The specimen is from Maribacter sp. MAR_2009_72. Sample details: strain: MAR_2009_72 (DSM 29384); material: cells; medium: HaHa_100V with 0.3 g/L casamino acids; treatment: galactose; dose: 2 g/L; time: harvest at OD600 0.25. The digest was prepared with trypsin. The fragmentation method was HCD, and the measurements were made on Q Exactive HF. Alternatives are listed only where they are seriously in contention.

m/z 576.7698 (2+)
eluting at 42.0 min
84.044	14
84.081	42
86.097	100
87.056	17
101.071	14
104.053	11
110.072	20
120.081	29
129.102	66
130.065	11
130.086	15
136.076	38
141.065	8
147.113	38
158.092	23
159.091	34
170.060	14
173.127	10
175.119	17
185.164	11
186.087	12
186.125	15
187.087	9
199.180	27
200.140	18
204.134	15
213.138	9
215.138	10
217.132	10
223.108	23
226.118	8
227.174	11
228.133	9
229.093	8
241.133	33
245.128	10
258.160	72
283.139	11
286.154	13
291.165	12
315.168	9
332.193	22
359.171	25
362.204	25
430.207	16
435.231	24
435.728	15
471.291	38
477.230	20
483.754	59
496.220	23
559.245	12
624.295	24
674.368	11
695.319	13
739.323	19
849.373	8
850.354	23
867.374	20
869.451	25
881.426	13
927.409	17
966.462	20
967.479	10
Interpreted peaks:
147.113: y1 +K
204.134: y2 +G
291.165: y3 +S
362.204: y4 +A
477.230: y5 +N[Deamidated]
624.295: y6 +F
739.323: y7 +D
867.374: y8 +Q
966.462: y9 +V
286.154: b2 +WV
129.102: y1-H2O
130.086: y1-NH3
186.125: y2-H2O
849.373: y8-H2O
850.354: y8-NH3
258.160: a2
84.044: immonium Q-NH3
84.081: immonium K-NH3
101.071: immonium Q
120.081: immonium F
159.091: immonium W
Potential peptides:
- WVQDFN[Deamidated]ASGK (0.99)
Modified residues: deamidation on N6 | Molecular formula: C52H73N13O17 | Calculated monoisotopic mass: 1151.5247 Da | Intensity explained: 39% | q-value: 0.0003